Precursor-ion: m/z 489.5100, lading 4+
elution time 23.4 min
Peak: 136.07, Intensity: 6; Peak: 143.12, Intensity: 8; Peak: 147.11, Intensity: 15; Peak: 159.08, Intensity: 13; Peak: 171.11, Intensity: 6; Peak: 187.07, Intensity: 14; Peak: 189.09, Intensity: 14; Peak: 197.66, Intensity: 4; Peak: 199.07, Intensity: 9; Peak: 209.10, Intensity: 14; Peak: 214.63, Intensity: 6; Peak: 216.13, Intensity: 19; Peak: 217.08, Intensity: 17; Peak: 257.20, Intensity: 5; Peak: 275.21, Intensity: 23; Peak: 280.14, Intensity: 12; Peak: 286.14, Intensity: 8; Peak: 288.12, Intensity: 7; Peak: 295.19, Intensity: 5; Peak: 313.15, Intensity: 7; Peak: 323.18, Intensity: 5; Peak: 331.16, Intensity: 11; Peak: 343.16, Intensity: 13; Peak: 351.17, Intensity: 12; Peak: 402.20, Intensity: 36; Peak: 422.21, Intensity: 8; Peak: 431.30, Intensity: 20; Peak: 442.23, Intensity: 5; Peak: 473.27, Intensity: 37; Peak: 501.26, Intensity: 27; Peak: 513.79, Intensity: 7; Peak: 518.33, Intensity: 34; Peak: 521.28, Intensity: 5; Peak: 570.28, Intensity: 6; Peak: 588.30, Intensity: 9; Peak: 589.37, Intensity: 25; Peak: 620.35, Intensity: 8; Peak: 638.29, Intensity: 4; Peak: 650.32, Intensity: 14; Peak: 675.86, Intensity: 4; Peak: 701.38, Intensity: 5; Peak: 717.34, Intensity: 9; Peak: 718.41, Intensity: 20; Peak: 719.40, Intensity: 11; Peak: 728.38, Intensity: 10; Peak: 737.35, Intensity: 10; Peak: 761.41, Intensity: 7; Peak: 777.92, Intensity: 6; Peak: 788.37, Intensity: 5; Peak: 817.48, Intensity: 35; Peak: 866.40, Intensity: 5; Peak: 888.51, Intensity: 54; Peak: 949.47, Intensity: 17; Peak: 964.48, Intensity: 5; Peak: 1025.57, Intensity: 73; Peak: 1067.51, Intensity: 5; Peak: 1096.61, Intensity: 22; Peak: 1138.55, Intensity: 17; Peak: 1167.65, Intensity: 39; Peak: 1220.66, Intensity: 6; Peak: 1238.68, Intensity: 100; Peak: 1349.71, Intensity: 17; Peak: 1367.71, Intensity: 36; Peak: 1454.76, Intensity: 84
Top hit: SKN(deam)AVSEAAAHAVEASGVKK
ID confidence: 0.99
Modified residues: deamidation on N3 | Precursor error: -0.5 ppm | Cleavages seen: 17 of 19 | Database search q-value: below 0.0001 | Protein's organism: Sordaria macrospora | Neutral mass: 1954.011 Da | Residues whose order the peaks leave open: S1-K2, G17-V18
Fragment annotation:
1238.68  y13
1454.76  y15
1025.57  y10
888.51  y9
1167.65  y12
473.27  a5
1367.71  y14
402.20  b4
817.48  y8
518.33  y5
501.26  b5
589.37  y6
275.21  y2
1096.61  y11
718.41  y7
431.30  y4
216.13  b2
1349.71  y14-H2O
217.08  internal SE
1138.55  b12
147.11  y1
187.07  internal N(deam)A
209.10  internal AH
189.09  internal SE-CO
159.08  internal AS
343.16  internal EAAA
351.17  internal AAAH
280.14  internal AAH
331.16  b3
199.07  internal SE-H2O
717.34  b7
588.30  b6
143.12  internal AV-CO
286.14  b6-NH3²⁺
313.15  b3-H2O
288.12  internal SEA
171.11  internal AV
570.28  b6-H2O
1220.66  y13-H2O
701.38  y7-NH3
295.19  y6²⁺
1067.51  b11
788.37  b8
257.20  y2-H2O
675.86  y14-NH3²⁺

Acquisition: Taxonomy: Sordaria macrospora. The sample: strain: R19027 (wild type); genotype: wild type; genome: PRJNA391581; material: mycelium; time: 7 days; medium: BMM liquid medium; method: trypsin digestion, pH 8. Digestion was done with trypsin.